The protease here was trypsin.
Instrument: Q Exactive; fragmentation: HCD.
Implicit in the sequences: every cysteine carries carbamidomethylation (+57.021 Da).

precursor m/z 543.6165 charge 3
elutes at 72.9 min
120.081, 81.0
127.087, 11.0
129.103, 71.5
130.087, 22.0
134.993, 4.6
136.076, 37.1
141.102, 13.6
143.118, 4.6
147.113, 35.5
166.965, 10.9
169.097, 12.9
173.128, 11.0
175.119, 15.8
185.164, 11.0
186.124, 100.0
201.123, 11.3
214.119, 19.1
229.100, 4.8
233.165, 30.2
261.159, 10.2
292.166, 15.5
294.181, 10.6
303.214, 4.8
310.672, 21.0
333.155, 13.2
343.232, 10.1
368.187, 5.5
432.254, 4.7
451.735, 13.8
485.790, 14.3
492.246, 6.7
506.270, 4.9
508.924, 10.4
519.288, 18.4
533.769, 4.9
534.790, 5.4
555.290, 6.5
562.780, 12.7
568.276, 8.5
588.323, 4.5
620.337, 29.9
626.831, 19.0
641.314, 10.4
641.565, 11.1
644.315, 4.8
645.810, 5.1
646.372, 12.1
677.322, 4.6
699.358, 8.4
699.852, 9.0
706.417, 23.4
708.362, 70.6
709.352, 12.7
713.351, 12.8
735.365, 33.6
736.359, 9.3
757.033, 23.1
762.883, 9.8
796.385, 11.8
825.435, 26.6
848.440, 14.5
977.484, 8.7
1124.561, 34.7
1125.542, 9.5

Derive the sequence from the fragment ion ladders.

Precursor m/z 543.6165 at 3+ works out to 1627.828 Da neutral mass.

Stepping through the y ions from the C-terminus, beginning from water plus a proton (19.018):
y1 147.113: +128.095 = K
y2 303.214: +156.101 = R
y3 432.254: +129.040 = E
y4 519.288: +87.034 = S
y5 620.337: +101.049 = T
y6 735.365: +115.028 = D
y7 848.440: +113.075 = L/I
y8 977.484: +129.044 = E
y9 1124.561: +147.077 = F
From the last y ion to the intact peptide (MH+): 504.27 = a stretch that the mass alone does not identify

These steps get as far as (504.27 Da)FELDTSERK, leaving the gaps open. Each L may be isoleucine.

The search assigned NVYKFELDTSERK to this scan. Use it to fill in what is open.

- NVYK: calculated 504.270, observed 504.27
Its calculated mass is 1627.821 Da, and the precursor gives 1627.828.

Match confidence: 0.99
Identified fragments:
* 147.113 = y1
* 303.214 = y2
* 432.254 = y3
* 519.288 = y4
* 620.337 = y5
* 310.672 = y5 2+
* 735.365 = y6
* 368.187 = y6 2+
* 848.440 = y7
* 977.484 = y8
* 1124.561 = y9
* 562.780 = y9 2+
* 626.831 = y10 2+
* 708.362 = y11 2+
* 214.119 = b2
* 129.103 = y1-H2O
* 130.087 = y1-NH3
* 699.358 = y11-H2O 2+
* 699.852 = y11-NH3 2+
* 186.124 = a2
* 292.166 = int. YK
* 568.276 = int. YKFE
* 120.081 = imm F
* 136.076 = imm Y